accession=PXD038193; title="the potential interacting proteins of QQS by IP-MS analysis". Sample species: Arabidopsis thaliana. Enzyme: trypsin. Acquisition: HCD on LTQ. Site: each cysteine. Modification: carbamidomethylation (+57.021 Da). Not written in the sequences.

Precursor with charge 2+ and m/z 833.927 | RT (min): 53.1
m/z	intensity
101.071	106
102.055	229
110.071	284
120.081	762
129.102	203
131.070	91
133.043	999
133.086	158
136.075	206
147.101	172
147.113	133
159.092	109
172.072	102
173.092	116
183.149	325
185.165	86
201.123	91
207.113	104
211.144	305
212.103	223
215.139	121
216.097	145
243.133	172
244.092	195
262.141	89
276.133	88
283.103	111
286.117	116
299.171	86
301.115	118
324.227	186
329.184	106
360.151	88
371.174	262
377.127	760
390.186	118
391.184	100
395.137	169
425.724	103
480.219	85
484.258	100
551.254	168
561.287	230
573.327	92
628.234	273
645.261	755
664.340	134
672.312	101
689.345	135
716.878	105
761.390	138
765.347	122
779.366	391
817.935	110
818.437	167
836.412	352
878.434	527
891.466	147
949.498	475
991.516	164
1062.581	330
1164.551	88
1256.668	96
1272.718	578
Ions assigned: Imm-Q = 101.071, Imm-E = 102.055, Imm-F = 120.081, y(1)-H2O+ = 129.102, Imm-C(cam) = 133.043, y(1)+ = 147.113, a(2)+ = 207.113, y(2)+ = 262.141, int(QGL) = 299.171, int(PII) = 324.227, int(CPI) = 371.174, b(3)-H2O+ = 377.127, y(3)+ = 391.184, b(3)+ = 395.137, int(CPII) = 484.258, y(5)+ = 561.287, y(6)-NH3+ = 672.312, y(6)+ = 689.345, y(12)++ = 716.878, y(7)+ = 836.412, y(8)+ = 949.498, y(9)+ = 1062.581, y(11)+ = 1272.718
Likeliest peptide: FSCPIILFQGLEDK
Certainty: 99%
Modifications: only the fixed ones | Matched intensity: 48% | Backbone bonds with an ion: 10 of 13 | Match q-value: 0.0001 | Precursor neutral mass: 1665.839 Da | Order taken from the database: F1-S2, P4-I5, G10-L11